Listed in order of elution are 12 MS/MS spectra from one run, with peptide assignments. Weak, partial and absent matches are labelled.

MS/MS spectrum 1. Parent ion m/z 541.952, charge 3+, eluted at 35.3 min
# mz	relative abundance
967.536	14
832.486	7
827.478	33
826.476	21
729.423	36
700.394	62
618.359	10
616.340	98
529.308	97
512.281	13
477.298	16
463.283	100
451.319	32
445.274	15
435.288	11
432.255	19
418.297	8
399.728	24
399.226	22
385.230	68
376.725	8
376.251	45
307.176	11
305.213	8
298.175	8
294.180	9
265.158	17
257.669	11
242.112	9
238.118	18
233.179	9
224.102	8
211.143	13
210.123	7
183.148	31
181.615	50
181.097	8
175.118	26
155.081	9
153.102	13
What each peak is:
ion	m/z
internal PG	155.08
y_1+	175.12
internal PL-CO	183.15
internal PL	211.14
internal SPG-H2O	224.10
internal SPG	242.11
y_5++	265.16
internal PLS	298.18
tag ion	305.21
b_1+	376.25
y_4+	432.26
a_2+	435.29
b_2-H2O+	445.27
b_2+	463.28
y_5-NH3+	512.28
y_5+	529.31
y_6+	616.34
b_5-H3PO4+	700.39
y_7+	729.42
y_8+	826.48
Possible peptides:
- [TMTpro]-ASPGT[Phospho]PLSPGSLR 0.95
Modified residues: a TMTpro tag on the N-terminus and phosphorylation on T5
Bond coverage: 8 of 12
Neutral mass: 1622.834 Da

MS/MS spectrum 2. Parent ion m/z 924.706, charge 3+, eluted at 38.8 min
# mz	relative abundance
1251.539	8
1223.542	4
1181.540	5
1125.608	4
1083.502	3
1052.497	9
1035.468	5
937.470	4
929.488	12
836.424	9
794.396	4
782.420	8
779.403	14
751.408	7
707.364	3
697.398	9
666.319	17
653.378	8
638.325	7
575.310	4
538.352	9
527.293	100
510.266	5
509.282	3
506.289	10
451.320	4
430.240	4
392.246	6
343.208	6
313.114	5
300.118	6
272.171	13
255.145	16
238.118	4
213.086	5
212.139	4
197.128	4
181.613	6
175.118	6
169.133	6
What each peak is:
ion	m/z
y_1+	175.12
y_2-NH3+	255.15
y_2+	272.17
y_3+	343.21
b_1+	392.25
y_4+	430.24
b_2+	506.29
y_5-H2O+	509.28
y_5-NH3+	510.27
y_5+	527.29
a_3+	638.33
b_3+	666.32
y_7+	697.40
a_4+	751.41
b_4+	779.40
b_5+	836.42
b_6+	937.47
b_7-NH3+	1035.47
b_7+	1052.50
y_11-H3PO4+	1083.50
b_8+	1181.54
Possible peptides:
- [TMTpro]-SNC[Carbamidomethyl]LGTDEDS[Phospho]QDS[Phospho]SDGIPSAPR 0.50
- [TMTpro]-SNC[Carbamidomethyl]LGTDEDS[Phospho]QDSS[Phospho]DGIPSAPR 0.40
- [TMTpro]-SNC[Carbamidomethyl]LGTDEDSQDS[Phospho]S[Phospho]DGIPSAPR 0.10
Neutral mass: 2771.096 Da

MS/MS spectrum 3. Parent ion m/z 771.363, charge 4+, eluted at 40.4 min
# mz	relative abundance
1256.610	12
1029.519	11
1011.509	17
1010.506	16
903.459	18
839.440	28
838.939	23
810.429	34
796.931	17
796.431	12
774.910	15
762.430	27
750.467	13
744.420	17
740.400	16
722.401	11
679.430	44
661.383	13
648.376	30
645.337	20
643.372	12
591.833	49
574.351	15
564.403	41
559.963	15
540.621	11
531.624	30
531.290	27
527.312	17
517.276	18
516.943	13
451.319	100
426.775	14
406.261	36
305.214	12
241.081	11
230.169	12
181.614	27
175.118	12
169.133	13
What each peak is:
ion	m/z
tag ion	305.21
b_2++	426.78
y_1+	451.32
b_4++	527.31
y_2+	564.40
b_5++	591.83
b_6++	648.38
y_3+	679.43
b_8-H3PO4++	740.40
y_4+	750.47
Possible peptides:
- [TMTpro]-K[TMTpro]DSNELS[Phospho]DS[Phospho]AGEEDSADLK[TMTpro] 0.50
- [TMTpro]-K[TMTpro]DSNELS[Phospho]DSAGEEDS[Phospho]ADLK[TMTpro] 0.40
- [TMTpro]-K[TMTpro]DSNELSDS[Phospho]AGEEDS[Phospho]ADLK[TMTpro] 0.05
Neutral mass: 3081.423 Da

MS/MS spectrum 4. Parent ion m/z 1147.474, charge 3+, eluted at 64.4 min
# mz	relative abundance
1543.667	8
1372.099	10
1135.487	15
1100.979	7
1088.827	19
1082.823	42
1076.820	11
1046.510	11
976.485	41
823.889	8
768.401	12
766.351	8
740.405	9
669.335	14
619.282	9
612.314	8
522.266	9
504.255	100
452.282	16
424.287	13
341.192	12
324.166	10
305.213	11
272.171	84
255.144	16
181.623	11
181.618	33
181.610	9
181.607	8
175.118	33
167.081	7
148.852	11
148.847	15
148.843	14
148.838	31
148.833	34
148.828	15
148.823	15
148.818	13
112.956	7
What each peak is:
ion	m/z
y_1+	175.12
y_2-NH3+	255.14
y_2+	272.17
tag ion	305.21
y_3-H3PO4+	341.19
a_1+	424.29
b_1+	452.28
y_4-H3PO4+	504.26
b_2+	612.31
y_5-H3PO4+	619.28
b_3+	669.34
a_4+	740.41
y_6-H3PO4+	766.35
b_4+	768.40
y_8-H3PO4+	976.49
Possible peptides:
- [TMTpro]-FC[Carbamidomethyl]GVNETENEDNTNRDS[Phospho]PIFDYS[Phospho]PR 0.75
- [TMTpro]-FC[Carbamidomethyl]GVNET[Phospho]ENEDNTNRDSPIFDYS[Phospho]PR 0.10
Neutral mass: 3439.400 Da

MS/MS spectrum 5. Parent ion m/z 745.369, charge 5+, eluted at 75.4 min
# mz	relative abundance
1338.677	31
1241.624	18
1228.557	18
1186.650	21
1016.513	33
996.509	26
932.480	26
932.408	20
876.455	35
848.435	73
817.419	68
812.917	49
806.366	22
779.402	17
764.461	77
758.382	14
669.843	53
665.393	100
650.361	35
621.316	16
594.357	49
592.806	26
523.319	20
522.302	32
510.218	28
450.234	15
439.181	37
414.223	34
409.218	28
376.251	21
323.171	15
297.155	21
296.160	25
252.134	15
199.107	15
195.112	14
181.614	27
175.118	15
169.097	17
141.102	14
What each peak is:
ion	m/z
internal AP-CO	141.10
internal AP	169.10
y_1+	175.12
internal PP	195.11
internal PT	199.11
internal PGP	252.13
internal PPT	296.16
internal PAQ	297.16
internal QPP	323.17
b_1+	376.25
y_3+	409.22
internal PPED	439.18
internal PPTPG	450.23
internal PPEDA	510.22
y_4+	522.30
b_2+	523.32
y_11-H3PO4++	592.81
b_3+	594.36
y_12-H3PO4++	621.32
y_5+	650.36
b_4+	665.39
y_13-H3PO4++	669.84
b_5+	764.46
y_6+	779.40
b_13++	812.92
y_16-H3PO4++	817.42
b_14++	848.44
y_7+	876.46
b_16++	932.48
b_17++	996.51
y_9-H3PO4+	1016.51
b_9+	1186.65
y_12-H3PO4+	1241.62
y_13-H3PO4+	1338.68
Possible peptides:
- [TMTpro]-AFAAVPTSHPPEDAPAQPPTPGPAAS[Phospho]PEQLSFR 0.99
Modified residues: a TMTpro tag on the N-terminus and phosphorylation on S26
Bond coverage: 16 of 32
Neutral mass: 3721.809 Da

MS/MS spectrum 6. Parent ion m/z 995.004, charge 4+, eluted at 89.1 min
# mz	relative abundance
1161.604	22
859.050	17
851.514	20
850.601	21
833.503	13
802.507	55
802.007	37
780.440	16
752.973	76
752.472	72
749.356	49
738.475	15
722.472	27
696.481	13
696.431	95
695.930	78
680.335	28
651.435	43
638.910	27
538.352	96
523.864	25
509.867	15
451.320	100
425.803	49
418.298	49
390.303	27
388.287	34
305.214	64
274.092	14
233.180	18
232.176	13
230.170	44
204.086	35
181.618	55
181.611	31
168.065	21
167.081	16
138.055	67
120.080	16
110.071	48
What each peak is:
ion	m/z
immonium H	110.07
immonium F	120.08
tag ion	305.21
a_1+	390.30
b_1+	418.30
b_2++	425.80
y_1+	451.32
b_4++	523.86
y_2+	538.35
b_6++	638.91
y_3+	651.44
b_7++	695.93
b_7++ 13C	696.43
y_4+	722.47
b_8++	752.47
b_8++ 13C	752.97
b_9++	802.01
b_9++ 13C	802.51
y_5-H2O+	833.50
b_2+	850.60
y_5+	851.51
Possible peptides:
- [TMTpro]-IK[TMTpro]PVTENLVLSS[Phospho]HTGFC[Carbamidomethyl]QS[Phospho]SGDEALSK[TMTpro] 0.10
- [TMTpro]-IK[TMTpro]PVTENLVLSSHTGFC[Carbamidomethyl]QS[Phospho]S[Phospho]GDEALSK[TMTpro] 0.10
- [TMTpro]-IK[TMTpro]PVTENLVLS[Phospho]S[Phospho]HTGFC[Carbamidomethyl]QSSGDEALSK[TMTpro] 0.10
- [TMTpro]-IK[TMTpro]PVTENLVLSS[Phospho]HTGFC[Carbamidomethyl]QSS[Phospho]GDEALSK[TMTpro] 0.10
Neutral mass: 3975.987 Da

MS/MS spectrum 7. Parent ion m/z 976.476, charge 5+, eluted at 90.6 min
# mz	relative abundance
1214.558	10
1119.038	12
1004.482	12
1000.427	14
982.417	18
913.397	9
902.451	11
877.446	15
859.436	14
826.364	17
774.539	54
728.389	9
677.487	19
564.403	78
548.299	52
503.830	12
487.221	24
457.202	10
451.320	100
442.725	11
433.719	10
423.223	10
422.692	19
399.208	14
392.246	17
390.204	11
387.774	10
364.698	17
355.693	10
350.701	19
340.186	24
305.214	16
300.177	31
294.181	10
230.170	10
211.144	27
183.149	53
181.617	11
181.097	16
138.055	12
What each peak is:
ion	m/z
internal PI-CO	183.15
internal PI	211.14
tag ion	305.21
internal PIE	340.19
y_4++	387.77
b_1+	392.25
y_1+	451.32
internal PIEM[Oxidation]	487.22
b_3-H3PO4+	548.30
y_2+	564.40
y_3+	677.49
y_4+	774.54
b_5-H2O+	826.36
b_6-H3PO4+	913.40
b_7-H3PO4+	1000.43
b_9-H3PO4+	1214.56
Possible peptides:
- [TMTpro]-SSS[Phospho]PTS[Phospho]SLTQPIEM[Oxidation]PTLSSSPTEERPTVGPGQQDNPLLK[TMTpro] 0.20
- [TMTpro]-SSS[Phospho]PT[Phospho]SSLTQPIEM[Oxidation]PTLSSSPTEERPTVGPGQQDNPLLK[TMTpro] 0.20
- [TMTpro]-SS[Phospho]SPTS[Phospho]SLTQPIEM[Oxidation]PTLSSSPTEERPTVGPGQQDNPLLK[TMTpro] 0.05
Neutral mass: 4877.344 Da

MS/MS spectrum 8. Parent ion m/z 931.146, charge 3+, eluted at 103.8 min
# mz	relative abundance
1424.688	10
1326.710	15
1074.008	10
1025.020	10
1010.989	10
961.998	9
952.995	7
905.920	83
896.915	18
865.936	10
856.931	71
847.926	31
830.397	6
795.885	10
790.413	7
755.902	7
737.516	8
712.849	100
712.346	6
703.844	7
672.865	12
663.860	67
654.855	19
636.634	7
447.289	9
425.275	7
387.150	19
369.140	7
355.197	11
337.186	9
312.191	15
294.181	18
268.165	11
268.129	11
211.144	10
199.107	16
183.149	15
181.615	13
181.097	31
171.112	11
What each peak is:
ion	m/z
internal LG	171.11
internal PT-H2O	181.10
internal PL-CO	183.15
internal PT	199.11
internal PL	211.14
internal PLG	268.17
internal PTL-H2O	294.18
internal PTL	312.19
internal PLGS	355.20
internal DPSS	387.15
internal PTLL	425.28
b_3-H3PO4++	447.29
b_8-H3PO4++	663.86
b_8-H2O++	703.84
b_8++	712.85
b_1+	737.52
b_10-H3PO4++	755.90
b_10-H2O++	795.89
b_12-H3PO4++	856.93
b_12-H2O++	896.92
b_12++	905.92
b_14-H3PO4++	962.00
b_14++	1010.99
b_16-H2O++	1074.01
b_8-H3PO4+	1326.71
b_8+	1424.69
Possible peptides:
- [TMTpro]-K[TMTpro]SS[Phospho]SSSGDPSSDPLGSPTLLAL 0.40
- [TMTpro]-K[TMTpro]S[Phospho]SSSSGDPSSDPLGSPTLLAL 0.30
- [TMTpro]-K[TMTpro]SSSSS[Phospho]GDPSSDPLGSPTLLAL 0.05
- [TMTpro]-K[TMTpro]SSSS[Phospho]SGDPSSDPLGSPTLLAL 0.05
Neutral mass: 2790.416 Da

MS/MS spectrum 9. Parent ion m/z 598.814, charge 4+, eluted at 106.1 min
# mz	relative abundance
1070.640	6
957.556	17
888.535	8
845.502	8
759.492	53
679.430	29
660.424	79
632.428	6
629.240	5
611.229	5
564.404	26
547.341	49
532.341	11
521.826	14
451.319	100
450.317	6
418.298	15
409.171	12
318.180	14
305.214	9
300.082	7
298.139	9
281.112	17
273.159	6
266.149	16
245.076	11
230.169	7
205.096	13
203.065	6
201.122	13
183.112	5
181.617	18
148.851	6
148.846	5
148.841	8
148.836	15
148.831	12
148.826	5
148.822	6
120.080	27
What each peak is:
ion	m/z
internal DS	203.07
internal DE	245.08
tag ion	305.21
b_1+	418.30
y_1+	451.32
b_2+	547.34
y_2+	564.40
a_3+	632.43
b_3+	660.42
y_3+	679.43
b_4+	759.49
b_5+	888.54
b_6-H3PO4+	957.56
b_7-H3PO4+	1070.64
Possible peptides:
- [TMTpro]-LELVES[Phospho]LDSDEVDLK[TMTpro] 0.75
- [TMTpro]-LELVESLDS[Phospho]DEVDLK[TMTpro] 0.25
Neutral mass: 2391.227 Da

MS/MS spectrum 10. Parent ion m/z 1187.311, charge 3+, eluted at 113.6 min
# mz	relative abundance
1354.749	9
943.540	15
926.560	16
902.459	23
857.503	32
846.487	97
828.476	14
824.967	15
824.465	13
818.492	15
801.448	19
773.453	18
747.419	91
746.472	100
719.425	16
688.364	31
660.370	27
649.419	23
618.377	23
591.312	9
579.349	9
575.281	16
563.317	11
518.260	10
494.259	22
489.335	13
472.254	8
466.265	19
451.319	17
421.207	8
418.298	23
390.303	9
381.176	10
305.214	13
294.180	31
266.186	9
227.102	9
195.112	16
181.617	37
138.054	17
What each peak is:
ion	m/z
internal PP	195.11
internal PE	227.10
internal VPP	294.18
tag ion	305.21
internal PPEG	381.18
a_1+	390.30
b_1+	418.30
internal PPPE	421.21
y_1+	451.32
b_2+	489.34
internal PPEGL	494.26
internal PPPPE	518.26
internal PPPPEG	575.28
internal PPPEGL	591.31
b_3+	618.38
y_3+	649.42
a_4+	719.43
y_4+	746.47
b_4+	747.42
a_5+	818.49
y_13-H3PO4++	824.47
y_13-H3PO4++ 13C	824.97
b_5-H2O+	828.48
b_5+	846.49
y_6-H3PO4+	926.56
b_6+	943.54
y_10-H3PO4+	1354.75
Possible peptides:
- [TMTpro]-LAEEVPPPPEGLIPAPPVPETTPT[Phospho]PPTK[TMTpro] 0.80
- [TMTpro]-LAEEVPPPPEGLIPAPPVPETT[Phospho]PTPPTK[TMTpro] 0.05
Neutral mass: 3558.911 Da

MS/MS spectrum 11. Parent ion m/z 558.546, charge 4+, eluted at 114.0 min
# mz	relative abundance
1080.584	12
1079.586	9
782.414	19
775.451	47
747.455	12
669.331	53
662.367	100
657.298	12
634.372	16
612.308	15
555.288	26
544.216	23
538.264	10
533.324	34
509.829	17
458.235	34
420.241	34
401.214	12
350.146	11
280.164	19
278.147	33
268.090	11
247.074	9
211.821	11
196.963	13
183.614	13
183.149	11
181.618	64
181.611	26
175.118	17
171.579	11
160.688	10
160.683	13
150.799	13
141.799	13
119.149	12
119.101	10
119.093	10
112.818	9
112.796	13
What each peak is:
ion	m/z
y_1+	175.12
y_5++	278.15
y_3+	401.21
b_1+	420.24
y_4+	458.24
b_2+	533.32
y_5-NH3+	538.26
y_5+	555.29
y_6+	612.31
a_3+	634.37
b_3+	662.37
y_7+	669.33
a_4+	747.46
b_4+	775.45
y_8+	782.41
y_11+	1079.59
Possible peptides:
- [TMTpro]-DLELPLS[Phospho]PSLLGGPGPER 0.95
Modified residues: a TMTpro tag on the N-terminus and phosphorylation on S7
Bond coverage: 12 of 17
Neutral mass: 2230.155 Da

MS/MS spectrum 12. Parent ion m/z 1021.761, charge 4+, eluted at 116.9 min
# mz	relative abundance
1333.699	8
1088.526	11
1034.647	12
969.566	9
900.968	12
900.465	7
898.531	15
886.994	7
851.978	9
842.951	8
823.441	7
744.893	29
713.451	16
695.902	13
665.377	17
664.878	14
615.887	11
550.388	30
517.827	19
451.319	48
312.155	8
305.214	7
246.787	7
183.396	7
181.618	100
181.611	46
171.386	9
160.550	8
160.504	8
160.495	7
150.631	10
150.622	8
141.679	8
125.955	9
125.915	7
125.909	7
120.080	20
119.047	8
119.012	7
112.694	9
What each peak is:
ion	m/z
immonium F	120.08
tag ion	305.21
internal PVD	312.16
y_1+	451.32
b_4-H3PO4++	517.83
y_2+	550.39
b_6-H3PO4++	615.89
b_6++	664.88
b_6++ 13C	665.38
b_7-H3PO4++	695.90
y_3+	713.45
b_7++	744.89
b_9++	842.95
b_11-H3PO4++	886.99
y_5+	898.53
b_10++	900.47
b_10++ 13C	900.97
y_6+	969.57
b_4-H3PO4+	1034.65
Possible peptides:
- [TMTpro]-K[TMTpro]DS[Phospho]LPVC[Carbamidomethyl]PVDASGC[Carbamidomethyl]FTTEVTDFAGQYVK[TMTpro] 0.90
Modified residues: a TMTpro tag on the N-terminus, a TMTpro tag on K1, phosphorylation on S3, carbamidomethylation on C7, carbamidomethylation on C14 and a TMTpro tag on K28
Bond coverage: 9 of 27
Neutral mass: 4083.015 Da

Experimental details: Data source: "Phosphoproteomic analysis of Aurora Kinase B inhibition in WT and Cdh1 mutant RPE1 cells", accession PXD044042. This sample is of Homo sapiens origin. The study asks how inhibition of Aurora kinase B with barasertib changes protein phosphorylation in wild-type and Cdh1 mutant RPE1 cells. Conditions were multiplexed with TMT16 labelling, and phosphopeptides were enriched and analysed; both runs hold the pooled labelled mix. Sample conditions: strain: RPE1; material: cells; tmt mix: wild type and Cdh1 mutant, barasertib and untreated. The protein sample was treated with trypsin for digestion. Peptides were fragmented with HCD and the spectra were recorded on Orbitrap Eclipse.